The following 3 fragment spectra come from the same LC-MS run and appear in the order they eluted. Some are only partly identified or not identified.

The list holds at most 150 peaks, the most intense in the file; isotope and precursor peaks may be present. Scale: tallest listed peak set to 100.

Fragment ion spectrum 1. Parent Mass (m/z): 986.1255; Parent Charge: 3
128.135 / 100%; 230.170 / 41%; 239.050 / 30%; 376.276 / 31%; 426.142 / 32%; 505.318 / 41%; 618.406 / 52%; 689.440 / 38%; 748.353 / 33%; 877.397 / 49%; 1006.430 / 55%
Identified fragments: 128.135 is tag reporter; 1006.430 is b7; 618.406 is y3; 877.397 is b6; 230.170 is whole tag; 505.318 is y2; 689.440 is y4; 748.353 is b5; 376.276 is y1
Candidate peptides:
1. (tmt)-NADMSEEMQQDAVEC(cam)ATQALEK(tmt) 90%
PTMs: a TMT 6/10/11-plex tag on the N-terminus, carbamidomethylation on C15 and a TMT 6/10/11-plex tag on K22; Chemical formula: C114[13C]8H200N30[15N]2O46S3; Monoisotopic mass: 2955.3666 Da; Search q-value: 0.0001

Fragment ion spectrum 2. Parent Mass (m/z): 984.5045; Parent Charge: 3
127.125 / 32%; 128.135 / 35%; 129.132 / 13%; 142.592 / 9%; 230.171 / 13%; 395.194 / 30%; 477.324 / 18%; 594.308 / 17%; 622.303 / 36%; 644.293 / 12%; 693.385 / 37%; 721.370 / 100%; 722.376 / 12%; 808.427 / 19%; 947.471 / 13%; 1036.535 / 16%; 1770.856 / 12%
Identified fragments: 721.370 is b4; 622.303 is b3; 128.135 is tag reporter; 127.125 is tag reporter; 808.427 is y5; 477.324 is y2; 594.308 is a3; 1036.535 is y7; 129.132 is tag reporter; 947.471 is b6; 230.171 is whole tag; 722.376 is b4 iso1
Candidate peptides:
1. (tmt)-DNYVPEVSALDQEIIEVDTDTK(tmt) 90%
PTMs: a TMT 6/10/11-plex tag on the N-terminus and a TMT 6/10/11-plex tag on K22; Chemical formula: C123[13C]8H209N27[15N]2O47; Monoisotopic mass: 2950.5065 Da; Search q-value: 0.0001

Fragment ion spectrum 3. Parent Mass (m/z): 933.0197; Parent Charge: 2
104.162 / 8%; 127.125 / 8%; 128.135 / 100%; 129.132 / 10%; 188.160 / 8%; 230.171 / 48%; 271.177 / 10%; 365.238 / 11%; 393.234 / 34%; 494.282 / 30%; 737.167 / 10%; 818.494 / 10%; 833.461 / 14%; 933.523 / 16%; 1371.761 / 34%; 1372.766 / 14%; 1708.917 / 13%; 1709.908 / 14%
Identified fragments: 128.135 is tag reporter; 230.171 is whole tag; 393.234 is b1; 1371.761 is y13; 494.282 is b2; 1372.766 is y13 iso1; 833.461 is b5; 365.238 is a1; 129.132 is tag reporter; 271.177 is y2-NH3; 127.125 is tag reporter
Candidate peptides:
1. (tmt)-YTPLEVAMATVTALR 60%

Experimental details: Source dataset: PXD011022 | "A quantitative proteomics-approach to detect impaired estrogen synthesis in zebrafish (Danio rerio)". Source species: Danio rerio. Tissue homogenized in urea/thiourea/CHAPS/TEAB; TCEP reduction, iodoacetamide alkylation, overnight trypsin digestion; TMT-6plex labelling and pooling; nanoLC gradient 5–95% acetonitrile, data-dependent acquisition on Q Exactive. The sample: material: liver; time: 21 days exposure. Digestion protease: trypsin. MS used: Q Exactive.